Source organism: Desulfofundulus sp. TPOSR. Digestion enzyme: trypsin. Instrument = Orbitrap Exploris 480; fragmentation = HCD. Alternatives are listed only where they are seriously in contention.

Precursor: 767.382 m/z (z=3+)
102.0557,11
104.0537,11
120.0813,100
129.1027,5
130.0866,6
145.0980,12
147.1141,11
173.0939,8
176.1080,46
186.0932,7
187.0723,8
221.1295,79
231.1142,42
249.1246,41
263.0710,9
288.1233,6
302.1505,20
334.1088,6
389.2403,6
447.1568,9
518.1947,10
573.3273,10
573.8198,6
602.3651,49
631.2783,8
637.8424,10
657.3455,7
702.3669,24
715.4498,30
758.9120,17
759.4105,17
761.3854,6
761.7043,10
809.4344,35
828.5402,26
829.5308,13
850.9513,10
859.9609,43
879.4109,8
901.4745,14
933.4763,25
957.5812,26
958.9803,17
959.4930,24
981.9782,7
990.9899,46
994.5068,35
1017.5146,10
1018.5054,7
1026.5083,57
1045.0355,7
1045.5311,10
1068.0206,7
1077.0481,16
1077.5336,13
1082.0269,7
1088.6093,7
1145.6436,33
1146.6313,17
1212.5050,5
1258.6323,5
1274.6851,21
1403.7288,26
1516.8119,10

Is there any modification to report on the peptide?
Yes. To be listed: oxidation on M5.

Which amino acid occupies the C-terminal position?
Lysine (K).

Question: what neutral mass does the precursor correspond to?
Taking the proton mass 1.00728 off the m/z and then multiplying by 3 gives 2299.124 Da.

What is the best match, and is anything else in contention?
FTADM[+15.9949]TTIEEGMELLGRLEK [99%]

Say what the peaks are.
120.0813 = immonium F | 221.1295 = a2 | 1026.5083 = y18++ | 602.3651 = y5 | 990.9899 = y17++ | 859.9609 = y15++ | 231.1142 = b2-H2O | 249.1246 = b2 | 809.4344 = y14++ | 994.5068 = y18-CH4SO++ | 1145.6436 = y10 | 715.4498 = y6 | 1403.7288 = y12 | 957.5812 = y8 | 828.5402 = y7 | 933.4763 = y16++ | 702.3669 = y12++ | 1274.6851 = y11 | 302.1505 = b3-H2O | 759.4105 = y13++ iso1 | 758.9120 = y13++ | 901.4745 = y16-CH4SO++ | 145.0980 = int TA-CO | 104.0537 = immonium M | 147.1141 = y1 | 102.0557 = immonium E | 1017.5146 = y18-H2O++ | 1516.8119 = y13 | 850.9513 = y15-H2O++ | 573.3273 = y10++ | 761.7043 = prec-NH3+++ | 637.8424 = y11++ | 263.0710 = int DM[+15.9949] | 447.1568 = int EEGM | 187.0723 = int AD | 173.0939 = int TA | 1088.6093 = y9 | 981.9782 = y17-H2O++ | 1068.0206 = y19-H2O++ | 389.2403 = y3 | 288.1233 = int TAD | 334.1088 = int ADM[+15.9949] | 130.0866 = y1-NH3 | 761.3854 = prec-H2O+++ | 1212.5050 = b11 | 129.1027 = y1-H2O

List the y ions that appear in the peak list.
y1, y3, y5, y6, y7, y8, y9, y10, y11, y12, y13, y14, y15, y16, y17 and y18.